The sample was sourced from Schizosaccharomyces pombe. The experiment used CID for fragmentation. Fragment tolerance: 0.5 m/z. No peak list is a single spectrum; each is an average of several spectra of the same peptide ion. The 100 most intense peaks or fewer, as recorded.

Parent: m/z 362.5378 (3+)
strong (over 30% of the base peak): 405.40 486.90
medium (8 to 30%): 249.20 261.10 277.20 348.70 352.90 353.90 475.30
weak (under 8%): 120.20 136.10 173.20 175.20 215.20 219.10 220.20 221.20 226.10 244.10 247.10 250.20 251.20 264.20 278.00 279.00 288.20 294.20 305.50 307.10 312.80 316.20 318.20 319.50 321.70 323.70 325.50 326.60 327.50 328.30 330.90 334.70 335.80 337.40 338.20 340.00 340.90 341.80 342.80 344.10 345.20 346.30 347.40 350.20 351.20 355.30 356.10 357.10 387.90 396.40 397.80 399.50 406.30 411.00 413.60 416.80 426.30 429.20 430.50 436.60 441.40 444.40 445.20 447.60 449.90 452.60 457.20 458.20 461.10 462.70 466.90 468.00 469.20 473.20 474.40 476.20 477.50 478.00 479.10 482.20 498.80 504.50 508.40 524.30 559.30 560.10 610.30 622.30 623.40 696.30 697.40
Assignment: LYIHDVTPK (firm)
Modified residues: none; Molecular formula: C51H80N12O14; Bonds covered: 6 of 8; Source protein: Peroxisomal targeting signal 2 receptor (pex7, P78798); Location: 40-48; Organism: Schizosaccharomyces pombe; Order taken from the database: T7-K9
Explained peaks:
| m/z | ion |
|---|---|
| 405.40 | y(7)^2 |
| 486.90 | y(8)^2 |
| 249.20 | a(2) |
| 348.70 | y(6)^2 |
| 277.20 | b(2) |
| 345.20 | y(3) |
| 559.30 | y(5) |
| 136.10 | Imm-Y |
| 321.70 | b(5)^2 |
| 444.40 | y(4) |
| 696.30 | y(6) |
| 697.40 | y(6) 13C |
| 445.20 | y(4) 13C |